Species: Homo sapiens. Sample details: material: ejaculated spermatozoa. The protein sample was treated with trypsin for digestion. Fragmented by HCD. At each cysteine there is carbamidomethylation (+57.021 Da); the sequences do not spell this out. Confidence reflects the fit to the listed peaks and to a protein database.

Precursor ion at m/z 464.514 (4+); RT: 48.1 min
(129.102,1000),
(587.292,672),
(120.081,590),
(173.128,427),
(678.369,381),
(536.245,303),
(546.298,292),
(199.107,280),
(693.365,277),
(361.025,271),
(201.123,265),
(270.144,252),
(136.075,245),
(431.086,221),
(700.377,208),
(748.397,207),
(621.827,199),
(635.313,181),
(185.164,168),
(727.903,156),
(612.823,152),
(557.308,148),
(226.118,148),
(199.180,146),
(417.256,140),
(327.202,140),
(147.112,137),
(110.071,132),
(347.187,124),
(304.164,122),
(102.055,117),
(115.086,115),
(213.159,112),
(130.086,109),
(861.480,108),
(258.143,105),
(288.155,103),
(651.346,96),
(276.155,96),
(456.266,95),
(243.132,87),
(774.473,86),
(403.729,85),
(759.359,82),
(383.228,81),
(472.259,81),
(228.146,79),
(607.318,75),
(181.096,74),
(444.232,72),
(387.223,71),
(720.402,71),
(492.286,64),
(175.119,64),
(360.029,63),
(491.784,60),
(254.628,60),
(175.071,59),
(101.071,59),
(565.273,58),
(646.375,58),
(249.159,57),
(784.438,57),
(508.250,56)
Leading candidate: LSSLVIQ[Deamidated]MAHKEIKEK (99%)
Modifications: deamidation on Q7
Elemental formula: C82H143N21O25S
Theoretical neutral mass: 1854.0285 Da
Explained intensity: 41%
Protein's organism: Homo sapiens
Annotation:
129.102	y1-18
173.128	a2
678.369	y11^2
201.123	b2
270.144	b3-18
621.827	y10^2
727.903	y12^2
612.823	y10-18^2
557.308	y9^2
147.112	y1
110.071	immonium H
102.055	immonium E
130.086	y1-17
258.143	y2-18
288.155	b3
276.155	y2
456.266	y7^2
774.473	y6
383.228	b4-18
387.223	y3-17
492.286	y8^2 isotope
491.784	y8^2
646.375	y5
784.438	y13^2